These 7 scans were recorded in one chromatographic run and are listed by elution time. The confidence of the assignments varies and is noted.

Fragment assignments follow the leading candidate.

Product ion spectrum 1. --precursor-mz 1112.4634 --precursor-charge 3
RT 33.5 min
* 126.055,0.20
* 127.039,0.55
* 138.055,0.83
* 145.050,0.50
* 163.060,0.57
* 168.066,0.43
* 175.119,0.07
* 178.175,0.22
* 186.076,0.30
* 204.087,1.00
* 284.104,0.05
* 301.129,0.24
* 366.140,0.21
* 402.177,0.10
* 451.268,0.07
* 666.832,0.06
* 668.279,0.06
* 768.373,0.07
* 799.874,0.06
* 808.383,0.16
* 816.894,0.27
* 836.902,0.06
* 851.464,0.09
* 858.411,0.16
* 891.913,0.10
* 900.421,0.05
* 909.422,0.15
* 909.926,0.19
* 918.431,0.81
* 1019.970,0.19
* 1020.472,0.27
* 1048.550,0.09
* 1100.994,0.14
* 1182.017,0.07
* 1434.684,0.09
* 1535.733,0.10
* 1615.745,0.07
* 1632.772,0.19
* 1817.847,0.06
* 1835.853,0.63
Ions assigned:
mz,ion
175.12,y1
451.27,y3
851.46,y7
666.83,y11++
301.13,b2
402.18,b3
668.28,b5
138.06,ox HexNAc fragment
168.07,ox HexNAc-2H2O
186.08,ox HexNAc-H2O
204.09,ox HexNAc
366.14,ox HexHexNAc
816.89,Y0++
918.43,Y1++
1019.97,Y2++
1100.99,Y3++
1182.02,Y4++
1632.77,Y0
1835.85,Y1
1020.47,Y2++ 13C
Candidate peptides:
1. YHTHEN[+1702.5813]GTLEIYR - 0.90
Explained intensity: 63%

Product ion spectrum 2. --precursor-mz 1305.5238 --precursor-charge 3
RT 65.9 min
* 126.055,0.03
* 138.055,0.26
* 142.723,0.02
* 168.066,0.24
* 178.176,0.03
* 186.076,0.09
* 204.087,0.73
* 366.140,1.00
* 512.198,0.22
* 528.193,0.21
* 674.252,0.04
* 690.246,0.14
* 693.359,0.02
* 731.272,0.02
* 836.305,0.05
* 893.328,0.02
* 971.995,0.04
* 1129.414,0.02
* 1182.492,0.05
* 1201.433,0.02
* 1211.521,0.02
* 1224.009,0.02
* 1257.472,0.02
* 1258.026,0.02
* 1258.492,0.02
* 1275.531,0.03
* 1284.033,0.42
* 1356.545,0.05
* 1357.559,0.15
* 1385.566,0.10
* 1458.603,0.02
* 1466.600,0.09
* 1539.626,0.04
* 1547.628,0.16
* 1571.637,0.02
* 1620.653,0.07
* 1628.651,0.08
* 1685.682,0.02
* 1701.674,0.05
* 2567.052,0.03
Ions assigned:
mz,ion
1129.41,b9
1257.47,b10
1356.55,b11
1571.64,b14
1685.68,b15
138.06,ox HexNAc fragment
168.07,ox HexNAc-2H2O
186.08,ox HexNAc-H2O
204.09,ox HexNAc
366.14,ox HexHexNAc
512.20,ox HexHexNAcFuc
528.19,ox Hex2HexNAc
1182.49,Y0++
1284.03,Y1++
1385.57,Y2++
1458.60,Y2+Fuc++
1466.60,Y3++
1547.63,Y4++
1628.65,Y5++
2567.05,Y1
Candidate peptides:
1. DEGDYFC[+57.0215]ELQVSGANPM[+15.9949]SSNK, glycosylated (about 1550 Da of glycan, composition uncertain), taking the precursor as the M+1 isotope peak - 0.90

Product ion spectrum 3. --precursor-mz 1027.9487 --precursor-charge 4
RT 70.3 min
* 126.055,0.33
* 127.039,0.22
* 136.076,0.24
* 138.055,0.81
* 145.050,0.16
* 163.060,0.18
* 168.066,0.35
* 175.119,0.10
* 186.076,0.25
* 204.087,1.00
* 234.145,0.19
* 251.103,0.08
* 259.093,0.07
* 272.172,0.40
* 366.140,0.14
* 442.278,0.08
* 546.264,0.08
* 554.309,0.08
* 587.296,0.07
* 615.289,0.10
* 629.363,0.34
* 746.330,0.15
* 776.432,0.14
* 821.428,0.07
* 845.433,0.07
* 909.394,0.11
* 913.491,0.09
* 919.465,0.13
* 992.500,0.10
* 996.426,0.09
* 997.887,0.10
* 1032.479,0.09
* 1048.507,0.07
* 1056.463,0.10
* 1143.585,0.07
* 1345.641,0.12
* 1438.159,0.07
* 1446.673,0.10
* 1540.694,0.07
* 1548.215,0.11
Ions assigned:
mz,ion
234.15,y2
629.36,y6
776.43,y7
913.49,y8
1143.59,y10
1345.64,y12
251.10,b2
615.29,b5
746.33,b6
909.39,b7
1056.46,b8
587.30,a5
138.06,ox HexNAc fragment
168.07,ox HexNAc-2H2O
186.08,ox HexNAc-H2O
204.09,ox HexNAc
366.14,ox HexHexNAc
1032.48,Y1+++
1446.67,Y0++
1548.22,Y1++
136.08,imm Y
Candidate peptides:
1. YSVQHMYFTYN[+1216.4229]LSDTEHFPNAISK - 0.90
Explained intensity: 65%

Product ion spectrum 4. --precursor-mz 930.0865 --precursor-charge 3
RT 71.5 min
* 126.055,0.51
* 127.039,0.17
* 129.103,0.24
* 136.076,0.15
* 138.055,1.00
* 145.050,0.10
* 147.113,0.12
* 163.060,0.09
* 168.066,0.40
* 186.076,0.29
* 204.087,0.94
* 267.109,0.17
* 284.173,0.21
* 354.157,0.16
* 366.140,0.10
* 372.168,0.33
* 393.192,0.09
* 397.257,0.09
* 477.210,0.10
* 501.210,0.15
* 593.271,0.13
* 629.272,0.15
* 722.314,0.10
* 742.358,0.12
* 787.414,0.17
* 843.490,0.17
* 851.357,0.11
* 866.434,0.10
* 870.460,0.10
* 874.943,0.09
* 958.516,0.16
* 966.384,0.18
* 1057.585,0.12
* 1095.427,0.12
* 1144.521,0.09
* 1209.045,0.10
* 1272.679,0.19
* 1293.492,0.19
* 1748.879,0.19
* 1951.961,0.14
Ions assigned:
mz,ion
147.11,y1
284.17,y2
397.26,y3
843.49,y6
958.52,y7
1057.59,y8
1272.68,y10
477.21,b5
129.10,y1-H2O
138.06,ox HexNAc fragment
168.07,ox HexNAc-2H2O
186.08,ox HexNAc-H2O
204.09,ox HexNAc
366.14,ox HexHexNAc
874.94,Y0++
1748.88,Y0
1951.96,Y1
Candidate peptides:
1. ASGNFSQVDWFLIHK plus an N-glycan near 1038 Da; its composition is open, taking the precursor as the M+1 isotope peak - 0.90

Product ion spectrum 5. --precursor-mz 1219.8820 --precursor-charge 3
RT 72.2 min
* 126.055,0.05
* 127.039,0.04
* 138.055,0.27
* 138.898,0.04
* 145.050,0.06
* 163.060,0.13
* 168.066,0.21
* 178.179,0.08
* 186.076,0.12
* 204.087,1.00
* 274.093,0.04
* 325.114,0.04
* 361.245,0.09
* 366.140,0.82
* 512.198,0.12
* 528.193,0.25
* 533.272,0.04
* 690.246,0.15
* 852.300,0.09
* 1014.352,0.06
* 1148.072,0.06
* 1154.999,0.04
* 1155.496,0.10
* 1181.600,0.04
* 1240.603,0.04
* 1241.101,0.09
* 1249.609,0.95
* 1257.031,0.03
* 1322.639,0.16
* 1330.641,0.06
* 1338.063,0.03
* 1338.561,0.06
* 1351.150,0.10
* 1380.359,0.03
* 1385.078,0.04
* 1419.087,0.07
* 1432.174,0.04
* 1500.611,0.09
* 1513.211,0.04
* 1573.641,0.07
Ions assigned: none made
Candidate peptides: unknown

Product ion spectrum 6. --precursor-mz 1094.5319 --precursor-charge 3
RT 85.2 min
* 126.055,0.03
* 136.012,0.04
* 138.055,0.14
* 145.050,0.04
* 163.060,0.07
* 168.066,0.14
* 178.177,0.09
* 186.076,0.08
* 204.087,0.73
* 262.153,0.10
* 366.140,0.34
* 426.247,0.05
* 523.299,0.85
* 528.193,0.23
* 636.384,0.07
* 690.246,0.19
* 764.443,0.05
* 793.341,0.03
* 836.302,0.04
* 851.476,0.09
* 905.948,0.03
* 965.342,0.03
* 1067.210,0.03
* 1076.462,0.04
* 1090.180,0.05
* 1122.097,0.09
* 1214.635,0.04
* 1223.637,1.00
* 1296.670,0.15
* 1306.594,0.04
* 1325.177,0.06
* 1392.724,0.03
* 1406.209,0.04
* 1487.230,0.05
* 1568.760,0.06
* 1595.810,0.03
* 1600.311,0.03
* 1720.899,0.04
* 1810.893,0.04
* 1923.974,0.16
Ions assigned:
mz,ion
426.25,y4
523.30,y5
262.15,y5++
636.38,y6
764.44,y8
851.48,y9
1392.72,b13
1720.90,b17
138.06,ox HexNAc fragment
168.07,ox HexNAc-2H2O
186.08,ox HexNAc-H2O
204.09,ox HexNAc
366.14,ox HexHexNAc
528.19,ox Hex2HexNAc
1122.10,Y0++
1223.64,Y1++
1296.67,Y1+Fuc++
1325.18,Y2++
1406.21,Y3++
1487.23,Y4++
Candidate peptides:
1. IGPGEPLELLC[+57.0215]N[+1038.3751]VSGALPPPGR - 0.90
Explained intensity: 80%

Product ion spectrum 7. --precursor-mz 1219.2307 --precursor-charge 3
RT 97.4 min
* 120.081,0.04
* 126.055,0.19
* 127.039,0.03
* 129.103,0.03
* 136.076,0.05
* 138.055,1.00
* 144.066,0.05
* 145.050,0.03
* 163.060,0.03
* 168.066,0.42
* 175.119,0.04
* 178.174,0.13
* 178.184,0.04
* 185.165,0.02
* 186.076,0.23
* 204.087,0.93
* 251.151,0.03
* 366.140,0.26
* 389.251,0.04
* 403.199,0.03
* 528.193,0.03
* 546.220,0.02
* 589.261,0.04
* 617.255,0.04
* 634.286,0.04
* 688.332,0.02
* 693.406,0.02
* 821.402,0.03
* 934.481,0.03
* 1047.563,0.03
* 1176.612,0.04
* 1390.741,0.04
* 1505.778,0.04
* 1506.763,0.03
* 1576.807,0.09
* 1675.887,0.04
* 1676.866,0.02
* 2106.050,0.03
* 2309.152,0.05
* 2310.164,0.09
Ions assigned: none made
Candidate peptides: not identified

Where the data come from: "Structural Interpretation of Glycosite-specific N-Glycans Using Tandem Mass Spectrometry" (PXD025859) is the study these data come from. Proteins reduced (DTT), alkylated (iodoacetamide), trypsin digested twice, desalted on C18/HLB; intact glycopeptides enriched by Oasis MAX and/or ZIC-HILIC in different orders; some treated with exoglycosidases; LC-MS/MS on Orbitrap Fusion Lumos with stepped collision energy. The sample: organism: Mus musculus; material: brain; treatment: hexosaminidase. Protease for the digest: trypsin. Spectra were acquired by HCD fragmentation; the instrument was Orbitrap Fusion Lumos.